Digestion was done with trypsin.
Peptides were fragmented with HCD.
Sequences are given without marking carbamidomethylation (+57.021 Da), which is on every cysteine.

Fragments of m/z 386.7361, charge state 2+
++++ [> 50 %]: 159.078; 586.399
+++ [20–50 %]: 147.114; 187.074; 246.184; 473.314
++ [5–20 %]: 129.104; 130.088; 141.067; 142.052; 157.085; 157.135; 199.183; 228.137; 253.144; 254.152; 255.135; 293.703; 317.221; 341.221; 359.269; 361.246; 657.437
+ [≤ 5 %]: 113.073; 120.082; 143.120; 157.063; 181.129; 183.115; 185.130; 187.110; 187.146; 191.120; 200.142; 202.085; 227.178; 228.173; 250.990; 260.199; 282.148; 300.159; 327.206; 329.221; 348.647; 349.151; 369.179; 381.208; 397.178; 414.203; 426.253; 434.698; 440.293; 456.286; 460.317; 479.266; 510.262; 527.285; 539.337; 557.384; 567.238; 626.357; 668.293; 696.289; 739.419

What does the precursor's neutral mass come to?
(m/z − 1.00728) × 2 = 771.458 Da.

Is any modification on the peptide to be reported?
Modifications to report: none.

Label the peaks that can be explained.
130.088 is y1-NH3; 147.114 is y1; 159.078 is a2; 187.074 is b2; 246.184 is y2; 282.148 is b3-H2O; 293.703 is y5^2; 300.159 is b3; 317.221 is y3; 329.221 is y6^2; 440.293 is LRAV internal; 456.286 is y4-NH3; 473.314 is y4; 510.262 is b5-NH3; 527.285 is b5; 586.399 is y5; 626.357 is b6; 657.437 is y6

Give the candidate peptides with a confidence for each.
DALRAVK
Match probability: 0.90
Other possibilities: none